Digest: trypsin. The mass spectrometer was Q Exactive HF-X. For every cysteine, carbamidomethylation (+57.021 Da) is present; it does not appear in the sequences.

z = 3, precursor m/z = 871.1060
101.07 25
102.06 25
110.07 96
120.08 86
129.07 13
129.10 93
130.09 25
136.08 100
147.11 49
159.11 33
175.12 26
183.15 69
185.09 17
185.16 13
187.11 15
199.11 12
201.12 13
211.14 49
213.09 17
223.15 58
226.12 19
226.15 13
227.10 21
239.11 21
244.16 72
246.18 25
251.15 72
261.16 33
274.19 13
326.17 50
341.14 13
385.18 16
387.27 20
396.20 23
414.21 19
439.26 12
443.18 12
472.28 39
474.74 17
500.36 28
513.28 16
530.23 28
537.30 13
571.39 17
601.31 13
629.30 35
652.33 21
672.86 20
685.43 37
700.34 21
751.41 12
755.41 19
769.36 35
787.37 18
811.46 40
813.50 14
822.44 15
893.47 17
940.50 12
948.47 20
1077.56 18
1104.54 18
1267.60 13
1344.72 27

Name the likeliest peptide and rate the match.
* HLYVLEFSDYPGIHEPLEPEVK [99%]

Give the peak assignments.
Y immonium 136.08
H immonium 110.07
y1-H2O 129.10
F immonium 120.08
b2 251.15
internal-PL-CO 183.15
a2 223.15
internal-PEV 326.17
internal-PL 211.14
y1 147.11
y7 811.46
y4 472.28
y12 1344.72
y1-NH3 130.09
E immonium 102.06
y2 246.18
b3-H2O 396.20
internal-EP 227.10
y12^2 672.86
b6 755.41
b3 414.21
y9 1077.56
b9 1104.54
b4 513.28
y5 601.31
b10 1267.60
internal-EP-CO 199.11
y8 940.50

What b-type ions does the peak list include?
b2, b3, b4, b6, b9 and b10.

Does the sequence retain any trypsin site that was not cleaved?
None.